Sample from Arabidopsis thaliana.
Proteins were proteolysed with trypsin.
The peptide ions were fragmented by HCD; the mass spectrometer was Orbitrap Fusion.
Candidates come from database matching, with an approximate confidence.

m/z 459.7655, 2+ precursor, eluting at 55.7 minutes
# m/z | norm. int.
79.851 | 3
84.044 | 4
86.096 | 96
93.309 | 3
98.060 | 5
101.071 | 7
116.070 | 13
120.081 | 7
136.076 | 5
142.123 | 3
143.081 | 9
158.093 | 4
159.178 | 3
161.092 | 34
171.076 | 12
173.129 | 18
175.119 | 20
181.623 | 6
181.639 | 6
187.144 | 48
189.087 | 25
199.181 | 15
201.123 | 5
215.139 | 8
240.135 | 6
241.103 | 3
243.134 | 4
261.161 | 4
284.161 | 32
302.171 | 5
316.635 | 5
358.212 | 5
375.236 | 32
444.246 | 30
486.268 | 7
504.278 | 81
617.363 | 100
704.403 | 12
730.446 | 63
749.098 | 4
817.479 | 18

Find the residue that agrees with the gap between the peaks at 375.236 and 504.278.
They sit 129.042 apart, and that matches glutamate (E) (residue mass 129.043).

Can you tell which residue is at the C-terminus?
Residue: arginine (R).

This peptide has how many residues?
8 residues in total.

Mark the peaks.
84.04  imm. E-H2O
86.10  imm. L/I
158.09  y1-NH3
161.09  a2
171.08  b2-H2O
173.13  internal SL-CO
175.12  y1
189.09  b2
201.12  internal SL
215.14  internal IE-CO
243.13  internal IE
284.16  b3-H2O
302.17  b3
358.21  y3-NH3
375.24  y3
486.27  y4-H2O
504.28  y4
617.36  y5
730.45  y6
817.48  y7

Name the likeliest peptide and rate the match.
{"TSLIESIR": "99%"}

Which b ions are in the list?
b2 and b3.